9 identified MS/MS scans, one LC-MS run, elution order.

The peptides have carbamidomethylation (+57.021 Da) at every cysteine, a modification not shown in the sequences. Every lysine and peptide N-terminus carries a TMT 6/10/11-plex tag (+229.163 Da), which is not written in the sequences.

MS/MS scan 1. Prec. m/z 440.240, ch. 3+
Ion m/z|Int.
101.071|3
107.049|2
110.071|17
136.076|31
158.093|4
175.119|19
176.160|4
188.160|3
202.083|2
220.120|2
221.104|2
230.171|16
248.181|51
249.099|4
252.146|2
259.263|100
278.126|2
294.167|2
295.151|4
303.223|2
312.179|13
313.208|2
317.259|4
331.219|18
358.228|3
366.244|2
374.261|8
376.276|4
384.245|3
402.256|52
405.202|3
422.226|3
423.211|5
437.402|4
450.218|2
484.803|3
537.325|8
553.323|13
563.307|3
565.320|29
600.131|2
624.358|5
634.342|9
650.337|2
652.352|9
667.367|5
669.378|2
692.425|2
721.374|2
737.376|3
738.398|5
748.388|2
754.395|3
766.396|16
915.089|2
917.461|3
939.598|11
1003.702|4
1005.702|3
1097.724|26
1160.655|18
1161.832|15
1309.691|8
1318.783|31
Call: TAYSNLQHR
Confidence: 99%
Modified residues: only the fixed ones | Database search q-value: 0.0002 | Order not fixed by the main ion series: L6-Q7
Identified fragments:
mz,ion
101.071,immonium Q
110.071,immonium H
136.076,immonium Y
158.093,y1-NH3+
175.119,y1+
202.083,internal SN
230.171,tag ion
294.167,y2-H2O+
295.151,y2-NH3+
303.223,a1+
312.179,y2+
331.219,b1+
374.261,a2+
384.245,b2-H2O+
402.256,b2+
422.226,y3-H2O+
423.211,y3-NH3+
537.325,a3+
553.323,y4+
565.320,b3+
624.358,a4+
634.342,b4-H2O+
650.337,y5-NH3+
652.352,b4+
667.367,y5+
737.376,y6-NH3+
738.398,a5+
748.388,b5-H2O+
754.395,y6+
766.396,b5+
917.461,y7+

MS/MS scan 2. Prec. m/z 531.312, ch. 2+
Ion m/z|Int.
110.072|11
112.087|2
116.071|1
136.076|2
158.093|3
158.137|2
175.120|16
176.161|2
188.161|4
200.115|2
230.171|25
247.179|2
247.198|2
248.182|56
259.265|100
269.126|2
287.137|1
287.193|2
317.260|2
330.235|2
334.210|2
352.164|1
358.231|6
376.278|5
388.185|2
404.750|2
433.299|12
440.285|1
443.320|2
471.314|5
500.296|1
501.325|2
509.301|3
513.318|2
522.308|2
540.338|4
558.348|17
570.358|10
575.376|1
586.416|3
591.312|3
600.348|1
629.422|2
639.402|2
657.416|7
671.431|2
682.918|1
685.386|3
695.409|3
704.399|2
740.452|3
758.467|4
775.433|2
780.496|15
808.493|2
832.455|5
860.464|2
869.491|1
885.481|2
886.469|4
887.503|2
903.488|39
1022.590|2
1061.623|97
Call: GAISVTER
Confidence: 99%
Modified residues: only the fixed ones | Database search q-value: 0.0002 | Order not fixed by the main ion series: none
Identified fragments:
mz,ion
112.087,immonium R-NH3
158.093,y1-NH3+
175.120,y1+
230.171,tag ion
287.137,y2-NH3+
287.193,b1+
330.235,a2+
358.231,b2+
388.185,y3-NH3+
443.320,a3+
471.314,b3+
522.308,p-H2O++
540.338,b4-H2O+
558.348,b4+
591.312,y5+
629.422,a5+
639.402,b5-H2O+
657.416,b5+
704.399,y6+
740.452,b6-H2O+
758.467,b6+
775.433,y7+
869.491,b7-H2O+
887.503,b7+
1061.623,p+

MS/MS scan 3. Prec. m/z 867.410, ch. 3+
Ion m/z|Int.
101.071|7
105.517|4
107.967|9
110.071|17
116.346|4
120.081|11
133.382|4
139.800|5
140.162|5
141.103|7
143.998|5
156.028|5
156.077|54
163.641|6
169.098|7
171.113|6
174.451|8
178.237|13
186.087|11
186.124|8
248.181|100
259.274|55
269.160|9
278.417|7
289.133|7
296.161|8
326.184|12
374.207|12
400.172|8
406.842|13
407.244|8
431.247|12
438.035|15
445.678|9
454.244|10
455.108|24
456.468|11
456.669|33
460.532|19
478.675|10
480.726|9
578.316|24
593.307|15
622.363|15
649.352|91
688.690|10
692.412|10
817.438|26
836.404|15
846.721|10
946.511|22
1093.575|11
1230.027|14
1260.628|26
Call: NSFAPAQGQM(+15.99)PPTQGGM(+15.99)GQQGLH
Confidence: 90%
Modified residues: oxidation on M10 and oxidation on M17 | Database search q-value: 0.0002 | Order not fixed by the main ion series: N1-S2, P5-A6, Q7-Q19
Identified fragments:
mz,ion
101.071,immonium Q
110.071,immonium H
120.081,immonium F
156.077,y1+
269.160,y2+
296.161,internal PPT
326.184,y3+
431.247,b2+
454.244,y4+
578.316,b3+
649.352,b4+
817.438,b6+
836.404,y9-CH4SO+

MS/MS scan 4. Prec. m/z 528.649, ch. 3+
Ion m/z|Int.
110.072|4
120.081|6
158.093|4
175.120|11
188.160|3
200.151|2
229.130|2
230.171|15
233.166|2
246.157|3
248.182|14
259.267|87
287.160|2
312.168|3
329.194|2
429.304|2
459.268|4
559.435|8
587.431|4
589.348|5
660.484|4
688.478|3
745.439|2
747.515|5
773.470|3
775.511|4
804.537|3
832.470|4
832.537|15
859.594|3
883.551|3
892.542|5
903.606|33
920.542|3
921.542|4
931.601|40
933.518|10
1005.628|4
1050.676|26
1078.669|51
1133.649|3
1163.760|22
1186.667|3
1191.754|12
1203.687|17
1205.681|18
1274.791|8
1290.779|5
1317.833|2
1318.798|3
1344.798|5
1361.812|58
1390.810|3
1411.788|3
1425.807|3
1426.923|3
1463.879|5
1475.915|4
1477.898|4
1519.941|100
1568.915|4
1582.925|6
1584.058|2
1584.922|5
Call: KTSGVFIM(+15.99)AR
Confidence: 99%
Modified residues: oxidation on M8 | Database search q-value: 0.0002 | Order not fixed by the main ion series: none
Identified fragments:
mz,ion
120.081,immonium F
158.093,y1-NH3+
175.120,y1+
229.130,y2-NH3+
230.171,tag ion
246.157,y2+
329.194,y3-CH4SO+
559.435,a1+
587.431,b1+
589.348,y5-CH4SO+
660.484,a2+
688.478,b2+
745.439,y7-CH4SO+
747.515,a3+
775.511,b3+
804.537,a4+
832.470,y8-CH4SO+
832.537,b4+
903.606,a5+
931.601,b5+
933.518,y9-CH4SO+
1050.676,a6+
1078.669,b6+
1163.760,a7+
1191.754,b7+
1274.791,b8-CH4SO+

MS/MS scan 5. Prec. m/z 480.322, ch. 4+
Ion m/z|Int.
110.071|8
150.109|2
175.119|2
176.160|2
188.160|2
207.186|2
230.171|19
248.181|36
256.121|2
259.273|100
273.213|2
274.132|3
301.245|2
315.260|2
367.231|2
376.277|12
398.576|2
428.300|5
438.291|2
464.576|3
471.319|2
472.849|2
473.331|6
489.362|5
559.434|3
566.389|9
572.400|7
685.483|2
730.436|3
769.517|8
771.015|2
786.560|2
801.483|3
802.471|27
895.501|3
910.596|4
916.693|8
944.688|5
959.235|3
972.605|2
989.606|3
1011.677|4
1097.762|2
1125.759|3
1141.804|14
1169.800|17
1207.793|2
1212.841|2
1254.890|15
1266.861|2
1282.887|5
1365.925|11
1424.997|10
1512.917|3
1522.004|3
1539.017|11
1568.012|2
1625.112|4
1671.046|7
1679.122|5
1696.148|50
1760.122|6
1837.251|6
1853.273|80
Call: KKPQLM(+15.99)IK
Confidence: 90%
Modified residues: oxidation on M6 | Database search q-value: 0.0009 | Order not fixed by the main ion series: K1-K2, P3-Q4
Identified fragments:
mz,ion
230.171,tag ion
376.277,y1+
428.300,b5+++
472.849,b2++
489.362,y2+
559.434,a1+
572.400,y3-CH4SO+
685.483,y4-CH4SO+
910.596,y6-CH4SO+
916.693,a2+
944.688,b2+
1141.804,a4+
1169.800,b4+
1254.890,a5+
1282.887,b5+
1365.925,b6-CH4SO+

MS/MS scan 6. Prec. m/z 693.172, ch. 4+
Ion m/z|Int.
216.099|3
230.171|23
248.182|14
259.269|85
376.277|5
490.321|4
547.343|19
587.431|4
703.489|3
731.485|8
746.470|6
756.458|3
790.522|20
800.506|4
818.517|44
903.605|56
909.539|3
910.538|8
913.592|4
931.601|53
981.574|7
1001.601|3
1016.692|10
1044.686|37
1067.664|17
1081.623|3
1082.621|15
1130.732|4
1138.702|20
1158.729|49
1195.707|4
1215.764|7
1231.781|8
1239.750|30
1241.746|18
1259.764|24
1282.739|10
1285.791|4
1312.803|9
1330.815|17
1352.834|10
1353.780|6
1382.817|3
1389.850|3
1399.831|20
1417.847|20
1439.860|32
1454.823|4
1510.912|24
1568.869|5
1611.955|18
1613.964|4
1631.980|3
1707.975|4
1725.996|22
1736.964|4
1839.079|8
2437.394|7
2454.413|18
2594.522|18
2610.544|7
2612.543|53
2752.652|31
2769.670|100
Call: KGSSIINTASITAYKGNK
Confidence: 99%
Modified residues: only the fixed ones | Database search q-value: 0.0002 | Order not fixed by the main ion series: G2-S3, Y14-K15
Identified fragments:
mz,ion
216.099,internal NT
230.171,tag ion
376.277,y1+
490.321,y2+
547.343,y3+
587.431,b1+
703.489,a3+
731.485,b3+
790.522,a4+
800.506,b4-H2O+
818.517,b4+
903.605,a5+
913.592,b5-H2O+
931.601,b5+
1016.692,a6+
1044.686,b6+
1067.664,y5+
1130.732,a7+
1138.702,y6+
1158.729,b7+
1239.750,y7+
1312.803,b9-H2O+
1330.815,b9+
1352.834,y8+
1389.850,a10+
1399.831,b10-H2O+
1417.847,b10+
1439.860,y9+
1510.912,y10+
1611.955,y11+
1613.964,b12-H2O+
1631.980,b12+
1707.975,y12-H2O+
1725.996,y12+
1839.079,y13+
2769.670,p+

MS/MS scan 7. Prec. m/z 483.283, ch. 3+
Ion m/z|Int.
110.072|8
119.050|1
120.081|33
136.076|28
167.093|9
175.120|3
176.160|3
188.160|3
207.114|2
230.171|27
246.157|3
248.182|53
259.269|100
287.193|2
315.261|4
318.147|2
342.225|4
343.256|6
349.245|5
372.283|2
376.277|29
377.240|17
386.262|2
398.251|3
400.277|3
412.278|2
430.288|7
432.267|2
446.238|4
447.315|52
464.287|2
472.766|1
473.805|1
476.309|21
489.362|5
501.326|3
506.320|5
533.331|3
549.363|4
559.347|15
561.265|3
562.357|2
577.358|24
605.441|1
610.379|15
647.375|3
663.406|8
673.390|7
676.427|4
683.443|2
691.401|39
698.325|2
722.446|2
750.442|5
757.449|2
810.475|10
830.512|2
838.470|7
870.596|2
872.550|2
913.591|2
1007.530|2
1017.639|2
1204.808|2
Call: FVTNFYAK
Confidence: 99%
Modified residues: only the fixed ones | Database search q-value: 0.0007 | Order not fixed by the main ion series: none
Identified fragments:
mz,ion
120.081,immonium F
136.076,immonium Y
230.171,tag ion
349.245,a1+
376.277,y1+
377.240,b1+
430.288,y2-NH3+
447.315,y2+
476.309,b2+
549.363,a3+
559.347,b3-H2O+
577.358,b3+
610.379,y3+
663.406,a4+
673.390,b4-H2O+
691.401,b4+
757.449,y4+
810.475,a5+
838.470,b5+

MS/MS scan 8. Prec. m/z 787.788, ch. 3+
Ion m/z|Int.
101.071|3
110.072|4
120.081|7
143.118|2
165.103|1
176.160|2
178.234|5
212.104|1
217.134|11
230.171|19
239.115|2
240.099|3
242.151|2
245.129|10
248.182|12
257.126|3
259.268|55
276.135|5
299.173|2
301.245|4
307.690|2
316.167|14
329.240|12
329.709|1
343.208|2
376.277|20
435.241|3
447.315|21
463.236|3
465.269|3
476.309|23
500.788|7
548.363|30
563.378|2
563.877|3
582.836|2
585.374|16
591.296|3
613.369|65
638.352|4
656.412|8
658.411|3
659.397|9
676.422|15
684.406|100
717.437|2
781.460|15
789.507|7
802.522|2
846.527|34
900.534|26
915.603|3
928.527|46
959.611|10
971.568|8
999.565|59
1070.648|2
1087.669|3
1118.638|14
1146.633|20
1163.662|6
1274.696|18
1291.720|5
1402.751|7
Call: VFHAPFAFQQLGLQTAK
Confidence: 99%
Modified residues: only the fixed ones | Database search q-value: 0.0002 | Order not fixed by the main ion series: none
Identified fragments:
mz,ion
101.071,immonium Q
110.072,immonium H
120.081,immonium F
217.134,internal PF-CO
230.171,tag ion
242.151,internal QL
245.129,internal PF
257.126,internal QQ
276.135,internal FQ
299.173,internal QLG
301.245,a1+
316.167,internal APF
329.240,b1+
329.709,y4-H2O++
376.277,y1+
447.315,y2+
463.236,internal PFAF
476.309,b2+
548.363,y3+
585.374,a3+
591.296,internal PFAFQ
613.369,b3+
656.412,a4+
658.411,y4-H2O+
659.397,y4-NH3+
676.422,y4+
684.406,b4+
781.460,b5+
789.507,y5+
846.527,y6+
900.534,a6+
928.527,b6+
959.611,y7+
971.568,a7+
999.565,b7+
1070.648,y8-NH3+
1087.669,y8+
1118.638,a8+
1146.633,b8+
1274.696,b9+
1402.751,b10+

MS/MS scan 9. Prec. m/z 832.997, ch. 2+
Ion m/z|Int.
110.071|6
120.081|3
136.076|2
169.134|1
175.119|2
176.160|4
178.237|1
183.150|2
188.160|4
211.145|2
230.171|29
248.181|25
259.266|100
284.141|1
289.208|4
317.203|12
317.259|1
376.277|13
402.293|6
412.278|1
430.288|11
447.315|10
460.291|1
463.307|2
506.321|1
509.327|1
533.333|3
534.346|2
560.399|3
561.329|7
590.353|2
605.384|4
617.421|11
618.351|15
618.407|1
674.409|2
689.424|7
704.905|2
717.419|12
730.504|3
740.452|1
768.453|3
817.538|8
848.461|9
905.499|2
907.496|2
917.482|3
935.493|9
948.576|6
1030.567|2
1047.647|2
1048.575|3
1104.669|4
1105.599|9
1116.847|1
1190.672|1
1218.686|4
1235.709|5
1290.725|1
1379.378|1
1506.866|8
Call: SIMGVMSLGIAK
Confidence: 99%
Modified residues: only the fixed ones | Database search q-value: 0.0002 | Order not fixed by the main ion series: none
Identified fragments:
mz,ion
230.171,tag ion
289.208,a1+
317.203,b1+
376.277,y1+
402.293,a2+
412.278,b2-H2O+
430.288,b2+
447.315,y2+
533.333,a3+
560.399,y3+
561.329,b3+
590.353,a4+
617.421,y4+
618.351,b4+
689.424,a5+
717.419,b5+
730.504,y5+
817.538,y6+
848.461,b6+
907.496,a7+
917.482,b7-H2O+
935.493,b7+
948.576,y7+
1030.567,b8-H2O+
1047.647,y8+
1048.575,b8+
1104.669,y9+
1105.599,b9+
1218.686,b10+
1235.709,y10+

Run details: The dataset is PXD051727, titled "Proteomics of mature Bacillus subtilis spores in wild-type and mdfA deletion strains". The material is from Bacillus subtilis PY79. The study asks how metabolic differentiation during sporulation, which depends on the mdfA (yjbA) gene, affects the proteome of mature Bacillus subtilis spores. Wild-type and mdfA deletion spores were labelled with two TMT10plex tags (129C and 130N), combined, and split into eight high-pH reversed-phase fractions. Experimental condition: strain: PY79; material: mature spores; extract: high pH reversed-phase peptide fraction; fraction: 8. Proteolytic enzyme: trypsin. The mass spectrometer was Orbitrap Fusion.